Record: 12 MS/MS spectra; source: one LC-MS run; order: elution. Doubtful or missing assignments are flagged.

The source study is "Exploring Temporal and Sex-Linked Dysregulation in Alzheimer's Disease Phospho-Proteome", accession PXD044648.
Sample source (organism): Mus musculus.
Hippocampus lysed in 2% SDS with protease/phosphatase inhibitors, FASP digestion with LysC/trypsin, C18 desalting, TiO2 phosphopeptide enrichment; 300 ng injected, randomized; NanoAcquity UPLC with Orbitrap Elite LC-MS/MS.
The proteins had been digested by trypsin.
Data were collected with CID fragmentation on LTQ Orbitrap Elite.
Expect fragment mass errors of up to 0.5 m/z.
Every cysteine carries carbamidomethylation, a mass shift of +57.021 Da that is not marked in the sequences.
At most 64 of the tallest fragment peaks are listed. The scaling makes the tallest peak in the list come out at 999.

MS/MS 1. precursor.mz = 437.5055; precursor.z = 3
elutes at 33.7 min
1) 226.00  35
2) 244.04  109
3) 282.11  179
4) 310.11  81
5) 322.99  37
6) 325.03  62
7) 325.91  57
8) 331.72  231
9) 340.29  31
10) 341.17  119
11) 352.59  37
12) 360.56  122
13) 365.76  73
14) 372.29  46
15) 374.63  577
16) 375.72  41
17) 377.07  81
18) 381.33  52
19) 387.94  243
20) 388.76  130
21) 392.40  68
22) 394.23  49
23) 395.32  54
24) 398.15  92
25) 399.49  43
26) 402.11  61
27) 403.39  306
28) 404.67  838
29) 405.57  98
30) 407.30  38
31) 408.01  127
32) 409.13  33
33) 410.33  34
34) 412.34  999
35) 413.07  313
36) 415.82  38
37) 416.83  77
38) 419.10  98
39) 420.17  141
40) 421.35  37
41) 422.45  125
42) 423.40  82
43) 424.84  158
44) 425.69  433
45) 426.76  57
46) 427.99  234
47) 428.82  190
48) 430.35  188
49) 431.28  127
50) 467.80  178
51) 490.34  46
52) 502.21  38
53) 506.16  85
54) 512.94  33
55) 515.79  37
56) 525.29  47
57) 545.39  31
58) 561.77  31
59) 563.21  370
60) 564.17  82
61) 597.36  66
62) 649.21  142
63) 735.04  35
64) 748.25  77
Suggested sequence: S[+79.9663]HSAGEVGEDSR
Confidence: likely, 65%
Alternative assignments: SHS[+79.9663]AGEVGEDSR (long shot, 35%)
Species: Mus musculus
Precursor neutral mass: 1309.495 Da
Fragment annotation (top candidate):
244.04  y2-H2O+
282.11  y5++
331.72  y6++
374.63  b7++
377.07  y3+
403.39  b8++
404.67  precursor-H3PO4+++
424.84  y8++
467.80  b9++
506.16  y4+
525.29  b10++
563.21  y5+
564.17  y5+ M+1
649.21  b6+
748.25  b7+

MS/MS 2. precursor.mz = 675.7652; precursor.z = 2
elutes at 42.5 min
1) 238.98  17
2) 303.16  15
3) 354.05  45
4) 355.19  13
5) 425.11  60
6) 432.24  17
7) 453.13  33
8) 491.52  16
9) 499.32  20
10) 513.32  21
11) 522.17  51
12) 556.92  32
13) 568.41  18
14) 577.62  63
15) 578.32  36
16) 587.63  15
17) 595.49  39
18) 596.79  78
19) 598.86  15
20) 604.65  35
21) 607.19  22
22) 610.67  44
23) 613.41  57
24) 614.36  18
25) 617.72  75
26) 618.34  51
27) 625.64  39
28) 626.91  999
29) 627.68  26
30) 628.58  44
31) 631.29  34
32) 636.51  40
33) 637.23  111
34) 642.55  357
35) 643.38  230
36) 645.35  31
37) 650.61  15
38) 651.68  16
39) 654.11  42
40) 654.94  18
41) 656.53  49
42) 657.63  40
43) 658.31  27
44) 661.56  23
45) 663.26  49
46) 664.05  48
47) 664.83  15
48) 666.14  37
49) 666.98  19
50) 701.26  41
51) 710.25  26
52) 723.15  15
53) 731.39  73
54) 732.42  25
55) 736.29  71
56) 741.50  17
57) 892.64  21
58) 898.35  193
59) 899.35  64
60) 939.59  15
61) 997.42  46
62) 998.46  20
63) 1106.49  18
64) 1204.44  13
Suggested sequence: S[+79.9663]ADVS[+79.9663]PTTEGVK
Confidence: very likely, 95%
Modifications: phosphorylation on S1 and phosphorylation on S5
Formula: C49H85N13O27P2
Error: +0.4 ppm
Precursor neutral mass: 1349.516 Da
Residues whose order the peaks leave open: S1-A2, P6-T8, E9-V11
Fragment annotation:
354.05  b3+
355.19  b4-H3PO4+
425.11  a4+
432.24  y4+
453.13  b4+
499.32  y9++
522.17  b5-H3PO4+
556.92  y10++
626.91  precursor-H3PO4++
731.39  y7+
732.42  y7+ M+1
898.35  y8+
997.42  y9+
998.46  y9+ M+1
1106.49  b11-H3PO4+
1204.44  b11+

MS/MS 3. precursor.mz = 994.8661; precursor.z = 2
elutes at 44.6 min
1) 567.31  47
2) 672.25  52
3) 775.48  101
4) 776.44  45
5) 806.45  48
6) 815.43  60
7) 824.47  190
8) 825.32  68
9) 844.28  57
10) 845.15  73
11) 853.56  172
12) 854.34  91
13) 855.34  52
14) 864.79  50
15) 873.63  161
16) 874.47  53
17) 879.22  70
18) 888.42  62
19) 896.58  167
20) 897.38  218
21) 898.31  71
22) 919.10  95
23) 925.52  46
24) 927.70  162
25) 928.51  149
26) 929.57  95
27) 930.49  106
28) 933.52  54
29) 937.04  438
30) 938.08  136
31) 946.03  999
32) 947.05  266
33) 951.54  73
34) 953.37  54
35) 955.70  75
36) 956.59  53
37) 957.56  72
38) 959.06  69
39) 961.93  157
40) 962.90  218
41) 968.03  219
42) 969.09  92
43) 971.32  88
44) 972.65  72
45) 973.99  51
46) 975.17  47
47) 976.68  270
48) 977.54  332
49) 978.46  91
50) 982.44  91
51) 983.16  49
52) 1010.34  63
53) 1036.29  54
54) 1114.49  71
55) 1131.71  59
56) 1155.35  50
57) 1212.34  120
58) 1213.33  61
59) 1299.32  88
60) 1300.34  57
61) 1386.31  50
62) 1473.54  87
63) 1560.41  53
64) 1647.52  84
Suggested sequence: ELVSSSSSGSDS[+79.9663]DS[+79.9663]EVEK
Confidence: very likely, 90%
Modifications: phosphorylation on S12 and phosphorylation on S14
Formula: C71H119N19O43P2
Error: -0.4 ppm
Species: Mus musculus
Precursor neutral mass: 1987.718 Da
Residues whose order the peaks leave open: L2-V3, S10-D11, S12-K18
Fragment annotation:
672.25  b7-H2O+
775.48  y15-H3PO4++
806.45  a9+
824.47  y15++
930.49  y17++
946.03  precursor-H3PO4++
953.37  y7+
1036.29  b11+
1114.49  y10-H3PO4+
1155.35  y9+
1212.34  y10+
1213.33  y10+ M+1
1299.32  y11+
1386.31  y12+
1473.54  y13+
1560.41  y14+
1647.52  y15+

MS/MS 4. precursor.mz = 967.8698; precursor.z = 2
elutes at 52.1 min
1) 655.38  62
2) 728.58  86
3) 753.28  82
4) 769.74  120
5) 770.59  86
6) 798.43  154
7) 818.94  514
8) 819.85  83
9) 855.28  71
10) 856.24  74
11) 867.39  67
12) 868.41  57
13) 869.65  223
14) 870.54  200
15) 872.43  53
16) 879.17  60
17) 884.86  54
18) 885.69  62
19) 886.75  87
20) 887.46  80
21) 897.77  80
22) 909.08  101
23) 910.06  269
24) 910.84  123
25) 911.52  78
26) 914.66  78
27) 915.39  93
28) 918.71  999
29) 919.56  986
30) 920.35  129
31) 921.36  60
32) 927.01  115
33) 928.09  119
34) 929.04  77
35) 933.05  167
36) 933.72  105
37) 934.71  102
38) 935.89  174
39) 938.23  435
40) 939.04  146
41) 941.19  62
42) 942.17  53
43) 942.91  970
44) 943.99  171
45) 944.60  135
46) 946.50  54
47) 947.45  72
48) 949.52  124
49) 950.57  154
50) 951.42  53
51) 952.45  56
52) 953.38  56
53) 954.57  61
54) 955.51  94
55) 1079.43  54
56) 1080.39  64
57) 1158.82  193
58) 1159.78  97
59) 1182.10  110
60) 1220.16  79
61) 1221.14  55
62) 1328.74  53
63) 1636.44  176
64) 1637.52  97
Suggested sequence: NAIPS[+79.9663]DSEADS[+79.9663]DTEVPK
Confidence: long shot, 30%
Alternative assignments: NAIPSDS[+79.9663]EADS[+79.9663]DTEVPK (long shot, 30%); NAIPS[+79.9663]DSEADSDT[+79.9663]EVPK (long shot, 15%); NAIPSDS[+79.9663]EADSDT[+79.9663]EVPK (long shot, 15%)
Species: Mus musculus
Precursor neutral mass: 1933.725 Da
Fragment annotation (top candidate):
818.94  y14++
855.28  y7+
867.39  b9-H3PO4+
872.43  y8-H3PO4+
918.71  precursor-H3PO4++
947.45  b9-H2O+
952.45  y8-H2O+
953.38  y8-NH3+
1080.39  b10+
1636.44  y14+
1637.52  y14+ M+1

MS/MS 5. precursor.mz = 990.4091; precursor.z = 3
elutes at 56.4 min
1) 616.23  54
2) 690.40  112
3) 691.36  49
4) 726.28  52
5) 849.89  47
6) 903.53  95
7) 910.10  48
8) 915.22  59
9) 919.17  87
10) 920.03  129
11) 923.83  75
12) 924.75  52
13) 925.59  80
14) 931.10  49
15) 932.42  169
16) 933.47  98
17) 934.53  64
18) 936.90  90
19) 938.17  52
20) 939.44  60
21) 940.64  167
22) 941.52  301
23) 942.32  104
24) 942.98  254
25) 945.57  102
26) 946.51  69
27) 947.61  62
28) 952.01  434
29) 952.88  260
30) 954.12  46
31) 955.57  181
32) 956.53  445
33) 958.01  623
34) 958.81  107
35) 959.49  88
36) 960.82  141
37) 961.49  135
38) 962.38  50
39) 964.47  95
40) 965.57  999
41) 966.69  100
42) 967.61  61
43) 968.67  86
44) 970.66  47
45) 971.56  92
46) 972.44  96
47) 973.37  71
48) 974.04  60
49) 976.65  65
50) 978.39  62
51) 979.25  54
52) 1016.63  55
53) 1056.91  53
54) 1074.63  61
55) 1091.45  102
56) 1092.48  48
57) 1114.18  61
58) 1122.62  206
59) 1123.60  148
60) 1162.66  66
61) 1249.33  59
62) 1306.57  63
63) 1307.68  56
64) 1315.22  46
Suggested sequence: LQDS[+79.9663]SDPDTGSEEEVSSRLS[+79.9663]PPHSPR
Confidence: long shot, 35%
Alternative assignments: LQDSS[+79.9663]DPDTGSEEEVSSRLS[+79.9663]PPHSPR (long shot, 20%); LQDS[+79.9663]SDPDTGSEEEVSSRLSPPHS[+79.9663]PR (long shot, 5%)
Precursor neutral mass: 2968.205 Da
Fragment annotation (top candidate):
690.40  y6+
691.36  y6+ M+1
726.28  b6+
941.52  b9-H3PO4+
958.01  precursor-H3PO4+++
965.57  y17++
1016.63  y18++
1056.91  b19++
1091.45  b20-H3PO4++
1122.62  y20++

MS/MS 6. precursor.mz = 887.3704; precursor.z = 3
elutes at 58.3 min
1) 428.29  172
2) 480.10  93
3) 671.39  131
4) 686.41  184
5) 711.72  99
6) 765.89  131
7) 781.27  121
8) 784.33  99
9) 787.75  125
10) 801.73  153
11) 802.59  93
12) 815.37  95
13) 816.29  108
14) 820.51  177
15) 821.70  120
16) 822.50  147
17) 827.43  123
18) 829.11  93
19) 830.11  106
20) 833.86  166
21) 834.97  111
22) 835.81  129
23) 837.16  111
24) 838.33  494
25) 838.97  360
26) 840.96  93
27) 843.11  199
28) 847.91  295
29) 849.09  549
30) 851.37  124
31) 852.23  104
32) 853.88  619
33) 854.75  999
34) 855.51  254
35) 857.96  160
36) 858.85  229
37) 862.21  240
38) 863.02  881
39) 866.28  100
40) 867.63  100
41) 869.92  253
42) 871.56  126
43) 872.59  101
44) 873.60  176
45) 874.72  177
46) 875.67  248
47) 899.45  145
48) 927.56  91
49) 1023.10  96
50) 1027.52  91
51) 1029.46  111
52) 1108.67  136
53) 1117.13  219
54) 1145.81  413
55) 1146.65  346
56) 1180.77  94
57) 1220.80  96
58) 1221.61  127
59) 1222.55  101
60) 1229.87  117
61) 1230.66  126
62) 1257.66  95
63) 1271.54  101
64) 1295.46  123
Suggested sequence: EKSS[+79.9663]DDTTDAQMDEQDLNEPLAK
Confidence: toss-up, 40%
Alternative assignments: EKS[+79.9663]SDDTTDAQMDEQDLNEPLAK (toss-up, 40%); EKSSDDT[+79.9663]TDAQMDEQDLNEPLAK (long shot, 10%); EKSSDDTT[+79.9663]DAQMDEQDLNEPLAK (long shot, 5%)
Species: Mus musculus
Precursor neutral mass: 2659.089 Da
Fragment annotation (top candidate):
428.29  y4+
671.39  y6+
686.41  b12-H2O++
765.89  y13++
784.33  y7+
801.73  y14++
843.11  b7+
854.75  precursor-H3PO4+++
858.85  y15++
899.45  y8+
1027.52  y9+
1117.13  b19++
1271.54  y11+

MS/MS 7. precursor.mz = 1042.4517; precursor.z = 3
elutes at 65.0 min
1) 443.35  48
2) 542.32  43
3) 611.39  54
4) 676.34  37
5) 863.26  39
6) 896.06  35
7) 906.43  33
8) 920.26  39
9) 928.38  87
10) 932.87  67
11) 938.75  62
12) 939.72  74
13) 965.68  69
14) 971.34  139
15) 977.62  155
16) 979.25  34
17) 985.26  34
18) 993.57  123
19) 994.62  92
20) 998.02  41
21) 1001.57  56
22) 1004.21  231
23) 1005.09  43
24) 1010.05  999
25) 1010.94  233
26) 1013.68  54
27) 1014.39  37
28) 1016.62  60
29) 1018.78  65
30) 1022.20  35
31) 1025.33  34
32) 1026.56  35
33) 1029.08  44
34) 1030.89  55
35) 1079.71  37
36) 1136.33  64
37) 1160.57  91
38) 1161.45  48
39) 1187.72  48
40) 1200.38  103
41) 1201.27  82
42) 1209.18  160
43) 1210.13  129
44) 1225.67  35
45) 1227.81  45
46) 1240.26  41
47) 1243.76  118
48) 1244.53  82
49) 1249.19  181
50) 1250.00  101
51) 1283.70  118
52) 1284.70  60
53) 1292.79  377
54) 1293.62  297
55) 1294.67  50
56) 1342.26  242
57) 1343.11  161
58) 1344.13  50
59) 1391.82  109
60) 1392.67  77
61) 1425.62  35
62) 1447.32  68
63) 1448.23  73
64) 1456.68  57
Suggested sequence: TLEVVS[+79.9663]PSQSVTGSAGHT[+79.9663]PYYQSPTDEK
Confidence: long shot, 20%
Alternative assignments: TLEVVSPS[+79.9663]QSVTGSAGHT[+79.9663]PYYQSPTDEK (long shot, 10%); TLEVVSPSQS[+79.9663]VTGSAGHT[+79.9663]PYYQSPTDEK (long shot, 10%); TLEVVSPSQSVTGS[+79.9663]AGHT[+79.9663]PYYQSPTDEK (long shot, 10%)
Precursor neutral mass: 3124.333 Da
Fragment annotation (top candidate):
443.35  b4+
542.32  b5+
611.39  b6-H3PO4+
676.34  y6+
928.38  y25+++
971.34  y26+++
1004.21  y19-H3PO4++
1010.05  precursor-H3PO4+++
1030.89  b20-H3PO4++
1160.57  y21++
1209.18  y22++
1225.67  b22++
1243.76  y23-H3PO4++
1283.70  y23-H2O++
1292.79  y23++
1342.26  y24++
1391.82  y25++

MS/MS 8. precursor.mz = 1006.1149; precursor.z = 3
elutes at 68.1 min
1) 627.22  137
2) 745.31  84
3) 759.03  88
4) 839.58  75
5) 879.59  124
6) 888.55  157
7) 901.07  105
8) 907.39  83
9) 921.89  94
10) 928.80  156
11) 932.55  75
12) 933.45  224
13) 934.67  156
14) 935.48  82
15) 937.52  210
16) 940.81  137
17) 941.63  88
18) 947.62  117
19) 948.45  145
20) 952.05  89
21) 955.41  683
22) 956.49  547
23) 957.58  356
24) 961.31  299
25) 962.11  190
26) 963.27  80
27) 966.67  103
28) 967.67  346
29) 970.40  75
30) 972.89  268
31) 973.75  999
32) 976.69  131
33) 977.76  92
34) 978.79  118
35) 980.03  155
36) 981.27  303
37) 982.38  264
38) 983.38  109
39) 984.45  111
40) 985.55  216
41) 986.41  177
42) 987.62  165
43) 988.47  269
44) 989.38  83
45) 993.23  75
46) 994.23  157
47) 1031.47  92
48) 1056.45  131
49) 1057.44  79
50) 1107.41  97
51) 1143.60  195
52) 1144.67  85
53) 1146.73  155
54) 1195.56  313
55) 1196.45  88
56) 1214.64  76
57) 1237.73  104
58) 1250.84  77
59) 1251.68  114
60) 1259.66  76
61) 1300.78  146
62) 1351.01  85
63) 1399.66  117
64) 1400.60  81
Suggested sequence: M[+15.9949]APTPIPTRS[+79.9663]PSDS[+79.9663]STASTPIAEQIER
Confidence: long shot, 25%
Alternative assignments: M[+15.9949]APTPIPTRS[+79.9663]PS[+79.9663]DSSTASTPIAEQIER (long shot, 20%); M[+15.9949]APTPIPTRS[+79.9663]PSDSS[+79.9663]TASTPIAEQIER (long shot, 15%); M[+15.9949]APTPIPT[+79.9663]RS[+79.9663]PSDSSTASTPIAEQIER (long shot, 10%)
Precursor neutral mass: 3015.323 Da
Fragment annotation (top candidate):
627.22  b6+
745.31  y6+
759.03  b14-H3PO4++ or y20-H2O+++
888.55  b17-H3PO4++
937.52  b17++ or y8-H2O+
955.41  y8+
973.75  precursor-H3PO4+++
981.27  b18++ or b9+
1031.47  b19++
1056.45  y9+
1057.44  y9+ M+1
1143.60  y10+
1144.67  y10+ M+1
1146.73  y21-H3PO4++ or y20++
1195.56  y21++
1214.64  y11+
1251.68  b24-H3PO4++ or y23-H3PO4++
1300.78  y23++ or b24++
1399.66  y25++

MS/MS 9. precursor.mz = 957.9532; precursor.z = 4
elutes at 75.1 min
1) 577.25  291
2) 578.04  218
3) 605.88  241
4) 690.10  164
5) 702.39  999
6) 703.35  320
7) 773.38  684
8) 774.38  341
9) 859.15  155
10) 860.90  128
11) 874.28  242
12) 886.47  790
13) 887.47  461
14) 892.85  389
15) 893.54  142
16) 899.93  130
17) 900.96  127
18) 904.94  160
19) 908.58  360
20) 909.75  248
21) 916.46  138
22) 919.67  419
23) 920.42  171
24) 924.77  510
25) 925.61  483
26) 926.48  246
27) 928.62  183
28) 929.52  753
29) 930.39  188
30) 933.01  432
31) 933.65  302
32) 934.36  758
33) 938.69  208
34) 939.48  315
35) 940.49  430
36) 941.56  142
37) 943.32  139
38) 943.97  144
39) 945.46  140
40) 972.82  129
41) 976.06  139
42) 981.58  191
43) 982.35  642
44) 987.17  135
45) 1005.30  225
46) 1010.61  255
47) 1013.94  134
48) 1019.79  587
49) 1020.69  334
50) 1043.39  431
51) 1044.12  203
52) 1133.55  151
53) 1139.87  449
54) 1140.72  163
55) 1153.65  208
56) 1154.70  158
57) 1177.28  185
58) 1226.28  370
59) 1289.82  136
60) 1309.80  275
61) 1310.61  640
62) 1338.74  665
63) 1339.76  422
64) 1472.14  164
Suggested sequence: VEAIPNS[+79.9663]KSEEETS[+79.9663]PLVTHQNPAGPVAIAPELESK
Confidence: long shot, 35%
Alternative assignments: VEAIPNSKS[+79.9663]EEETS[+79.9663]PLVTHQNPAGPVAIAPELESK (long shot, 20%); VEAIPNSKSEEET[+79.9663]S[+79.9663]PLVTHQNPAGPVAIAPELESK (long shot, 10%); VEAIPNSKSEEETS[+79.9663]PLVT[+79.9663]HQNPAGPVAIAPELESK (long shot, 5%)
Precursor neutral mass: 3827.784 Da
Fragment annotation (top candidate):
605.88  y12++
690.10  y14++
702.39  y6+
703.35  y6+ M+1
773.38  y7+
774.38  y7+ M+1
886.47  y8+
887.47  y8+ M+1
908.58  b9-H3PO4+
909.75  b9-H3PO4+ M+1
933.65  precursor-H3PO4++++
1019.79  b28+++
1043.39  b29+++
1139.87  y31+++
1153.65  y11+
1154.70  y11+ M+1
1177.28  b21-H3PO4++ or y32+++
1226.28  b21++
1289.82  b24-H3PO4++
1338.74  b24++
1472.14  b27++

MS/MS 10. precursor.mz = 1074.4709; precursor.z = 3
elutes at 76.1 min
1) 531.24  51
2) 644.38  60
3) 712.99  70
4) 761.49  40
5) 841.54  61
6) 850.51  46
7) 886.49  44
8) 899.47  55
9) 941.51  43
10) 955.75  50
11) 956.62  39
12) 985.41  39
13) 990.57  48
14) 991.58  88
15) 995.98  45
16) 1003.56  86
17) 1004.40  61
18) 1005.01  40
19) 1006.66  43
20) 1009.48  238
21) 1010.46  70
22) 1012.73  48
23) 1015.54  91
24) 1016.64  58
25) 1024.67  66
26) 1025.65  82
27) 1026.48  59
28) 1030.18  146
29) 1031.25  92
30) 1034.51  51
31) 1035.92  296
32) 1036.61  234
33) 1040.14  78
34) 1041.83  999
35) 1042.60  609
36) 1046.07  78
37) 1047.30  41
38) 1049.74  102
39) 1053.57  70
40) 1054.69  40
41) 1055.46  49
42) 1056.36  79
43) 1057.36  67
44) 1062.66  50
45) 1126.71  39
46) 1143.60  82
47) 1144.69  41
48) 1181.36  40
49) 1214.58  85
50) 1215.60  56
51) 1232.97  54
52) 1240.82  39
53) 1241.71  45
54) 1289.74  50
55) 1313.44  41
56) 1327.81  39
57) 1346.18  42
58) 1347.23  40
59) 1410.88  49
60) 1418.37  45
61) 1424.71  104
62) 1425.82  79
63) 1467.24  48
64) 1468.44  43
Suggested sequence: SVVNS[+79.9663]PHHS[+79.9663]TQSDTCPLAQEEILEINR
Confidence: long shot, 20%
Alternative assignments: SVVNS[+79.9663]PHHSTQS[+79.9663]DTCPLAQEEILEINR (long shot, 20%); S[+79.9663]VVNS[+79.9663]PHHSTQSDTCPLAQEEILEINR (long shot, 15%); SVVNS[+79.9663]PHHST[+79.9663]QSDTCPLAQEEILEINR (long shot, 10%)
Precursor neutral mass: 3220.391 Da
Fragment annotation (top candidate):
531.24  y4+
644.38  y5+
850.51  b15-H3PO4++
886.49  y7+
1015.54  y8+
1016.64  y8+ M+1
1041.83  precursor-H3PO4+++
1143.60  y9+
1144.69  y9+ M+1
1214.58  y10+
1215.60  y10+ M+1
1232.97  b21++
1240.82  b22-H3PO4++
1289.74  b22++
1327.81  y11+
1346.18  b23++
1418.37  b25-H3PO4++
1424.71  y12+
1425.82  y12+ M+1
1467.24  b25++

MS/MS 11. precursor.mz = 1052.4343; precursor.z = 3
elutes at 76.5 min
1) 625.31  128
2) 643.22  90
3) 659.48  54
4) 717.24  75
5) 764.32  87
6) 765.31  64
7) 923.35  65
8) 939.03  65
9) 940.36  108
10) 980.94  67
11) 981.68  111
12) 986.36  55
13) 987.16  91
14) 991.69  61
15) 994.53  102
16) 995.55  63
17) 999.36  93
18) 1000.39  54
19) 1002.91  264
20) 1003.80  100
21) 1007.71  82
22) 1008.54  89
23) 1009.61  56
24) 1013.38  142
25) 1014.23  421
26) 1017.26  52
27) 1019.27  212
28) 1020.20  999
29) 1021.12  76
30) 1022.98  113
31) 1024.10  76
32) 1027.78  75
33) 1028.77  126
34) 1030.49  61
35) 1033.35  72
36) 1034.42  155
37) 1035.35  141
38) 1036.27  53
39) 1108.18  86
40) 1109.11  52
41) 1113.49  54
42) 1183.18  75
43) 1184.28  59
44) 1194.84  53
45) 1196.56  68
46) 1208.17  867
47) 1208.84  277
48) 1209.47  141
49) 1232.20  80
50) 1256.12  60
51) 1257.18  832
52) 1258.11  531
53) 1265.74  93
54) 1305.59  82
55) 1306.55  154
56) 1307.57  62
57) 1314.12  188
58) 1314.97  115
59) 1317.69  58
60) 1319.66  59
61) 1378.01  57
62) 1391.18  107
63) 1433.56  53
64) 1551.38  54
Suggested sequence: ESLAQGPDAAT[+79.9663]ADELSSLGSDS[+79.9663]EANGFAER
Confidence: long shot, 15%
Alternative assignments: ESLAQGPDAAT[+79.9663]ADELSSLGS[+79.9663]DSEANGFAER (long shot, 10%); ATIEEVPS[+79.9663]EDEGEDAADGVEDLDHYELK (long shot, 10%); ESLAQGPDAATADELS[+79.9663]SLGSDS[+79.9663]EANGFAER (long shot, 5%)
Precursor neutral mass: 3154.281 Da
Fragment annotation (top candidate):
764.32  y7+
923.35  b10-NH3+
940.36  b10+
999.36  b21-H3PO4++
1020.20  precursor-H3PO4+++
1183.18  b24-H3PO4++
1196.56  b23++
1209.47  b13-H3PO4+
1232.20  b24++
1314.12  y25++
1317.69  b26++
1319.66  y12+
1391.18  b27++

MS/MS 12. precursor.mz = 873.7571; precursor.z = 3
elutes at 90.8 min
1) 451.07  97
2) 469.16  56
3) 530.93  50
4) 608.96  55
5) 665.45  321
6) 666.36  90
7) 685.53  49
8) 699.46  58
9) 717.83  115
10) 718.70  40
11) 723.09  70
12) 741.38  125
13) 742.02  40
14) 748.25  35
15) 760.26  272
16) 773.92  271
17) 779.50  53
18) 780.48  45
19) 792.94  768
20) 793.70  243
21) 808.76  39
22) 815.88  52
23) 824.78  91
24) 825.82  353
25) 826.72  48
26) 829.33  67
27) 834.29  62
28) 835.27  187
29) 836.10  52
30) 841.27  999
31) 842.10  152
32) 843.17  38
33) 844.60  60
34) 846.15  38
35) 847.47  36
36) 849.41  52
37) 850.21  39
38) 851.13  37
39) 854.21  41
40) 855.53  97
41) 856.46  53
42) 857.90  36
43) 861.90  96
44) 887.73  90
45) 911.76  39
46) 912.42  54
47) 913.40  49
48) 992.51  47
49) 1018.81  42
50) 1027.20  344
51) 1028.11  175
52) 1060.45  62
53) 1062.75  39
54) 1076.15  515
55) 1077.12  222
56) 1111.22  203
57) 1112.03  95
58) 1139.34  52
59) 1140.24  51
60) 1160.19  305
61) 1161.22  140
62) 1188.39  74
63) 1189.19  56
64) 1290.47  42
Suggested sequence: GSVGPAPS[+79.9663]LSELDLRPPS[+79.9663]PINLSR
Confidence: likely, 75%
Alternative assignments: GSVGPAPSLS[+79.9663]ELDLRPPS[+79.9663]PINLSR (long shot, 20%)
Species: Mus musculus
Precursor neutral mass: 2618.249 Da
Fragment annotation (top candidate):
469.16  b6+
665.45  y11++
699.46  y6+
717.83  y18+++
723.09  y12++
741.38  y19+++ or y20-H3PO4+++
748.25  b9-H3PO4+
773.92  y20+++
779.50  y13++
792.94  y21+++
825.82  y22+++
841.27  precursor-H3PO4+++
887.73  y15++
1027.20  y18-H3PO4++ or y17++
1060.45  y9+
1062.75  y19-H3PO4++
1076.15  y18++
1111.22  y20-H3PO4++
1160.19  y20++
1290.47  b13+